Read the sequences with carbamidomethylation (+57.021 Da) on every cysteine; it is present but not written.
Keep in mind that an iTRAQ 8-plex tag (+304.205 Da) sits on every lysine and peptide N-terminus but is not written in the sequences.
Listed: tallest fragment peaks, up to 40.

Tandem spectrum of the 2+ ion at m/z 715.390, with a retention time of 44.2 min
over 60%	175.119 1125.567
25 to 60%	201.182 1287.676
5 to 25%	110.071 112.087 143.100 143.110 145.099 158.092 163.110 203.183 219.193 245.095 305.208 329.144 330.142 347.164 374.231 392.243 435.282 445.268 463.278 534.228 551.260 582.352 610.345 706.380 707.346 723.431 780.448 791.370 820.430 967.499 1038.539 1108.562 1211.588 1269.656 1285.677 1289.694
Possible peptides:
1. SAFIGVGFGDR (confidence 0.99)
Molecular formula: C58[13C]7H100N17[15N]O18
Calculated monoisotopic mass: 1428.7668 Da
Bonds covered: 8 of 10
Source protein: Putative NECAP-like protein (C7M84_025135, A0A423TZ39)
Protein positions: 100-110
Species: Penaeus vannamei
Measured neutral mass: 1428.765 Da
Peaks accounted for:
m/z 112.087: imm(R-NH3)
m/z 158.092: y1-NH3
m/z 175.119: y1
m/z 330.142: y3-NH3
m/z 347.164: y3
m/z 392.243: b1
m/z 435.282: a2
m/z 445.268: b2-H2O
m/z 463.278: b2
m/z 534.228: y5-NH3
m/z 551.260: y5
m/z 582.352: a3
m/z 610.345: b3
m/z 706.380: p-H2O 2+
m/z 707.346: y7
m/z 723.431: b4
m/z 780.448: b5
m/z 820.430: y8
m/z 967.499: y9
m/z 1038.539: y10

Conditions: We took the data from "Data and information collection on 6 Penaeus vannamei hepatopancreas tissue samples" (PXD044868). The sample analysed here came from Penaeus vannamei. The peptides come from proteins digested with trypsin. For these measurements the instrument was Q Exactive HF.